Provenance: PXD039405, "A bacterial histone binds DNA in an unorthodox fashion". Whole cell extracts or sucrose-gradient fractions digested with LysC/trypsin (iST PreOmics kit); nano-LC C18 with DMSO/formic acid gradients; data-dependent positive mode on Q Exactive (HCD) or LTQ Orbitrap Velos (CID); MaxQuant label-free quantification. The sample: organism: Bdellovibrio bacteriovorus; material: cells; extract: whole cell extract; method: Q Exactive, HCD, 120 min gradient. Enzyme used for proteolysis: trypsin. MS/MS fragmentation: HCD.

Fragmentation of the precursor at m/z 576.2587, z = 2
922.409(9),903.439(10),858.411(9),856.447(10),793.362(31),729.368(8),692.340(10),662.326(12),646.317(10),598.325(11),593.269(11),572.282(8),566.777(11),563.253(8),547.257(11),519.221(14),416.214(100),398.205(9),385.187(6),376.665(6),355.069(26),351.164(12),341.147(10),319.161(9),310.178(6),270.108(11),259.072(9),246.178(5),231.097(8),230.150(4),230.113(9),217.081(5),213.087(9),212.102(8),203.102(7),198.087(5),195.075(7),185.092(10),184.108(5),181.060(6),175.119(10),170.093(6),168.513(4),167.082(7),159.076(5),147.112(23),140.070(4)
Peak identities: 147.112 (y1 +K), 319.161 (y3 +GD), 416.214 (y4 +P), 547.257 (y5 +M), 646.317 (y6 +V), 793.362 (y7 +M[Oxidation]), 922.409 (y8 +E), 230.113 (b3 +AGT), 398.205 (y4-H2O), 212.102 (b3-H2O), 341.147 (b4-H2O), 159.076 (int GT), 203.102 (int TE-CO), 213.087 (int TE-H2O), 231.097 (int TE), 270.108 (int PGD)
Peptide candidates:
1) AGTEM[Oxidation]VMPGDK | possible
2) AGTEMVM[Oxidation]PGDK | possible
The doubt is over which residue is modified.
From protein: Elongation factor Tu (tuf, Q6MJ00)
Protein positions: 348-358
Species: Bdellovibrio bacteriovorus
Neutral mass: 1150.503 Da